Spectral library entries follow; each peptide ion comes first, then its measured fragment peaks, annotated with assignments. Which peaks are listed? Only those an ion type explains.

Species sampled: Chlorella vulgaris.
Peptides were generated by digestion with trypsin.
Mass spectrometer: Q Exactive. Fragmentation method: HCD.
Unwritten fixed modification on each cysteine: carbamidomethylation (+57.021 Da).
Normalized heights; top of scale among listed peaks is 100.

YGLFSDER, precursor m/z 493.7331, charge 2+
102.055/18[immonium E] 120.081/68[immonium F] 136.076/100[immonium Y] 158.093/16[y1-NH3] 175.119/72[y1] 193.097/12[a2]
221.093/24[b2] 304.161/53[y2] 506.221/22[y4] 653.288/41[y5] 766.369/13[y6] 823.394/40[y7]
Confidence: 0.99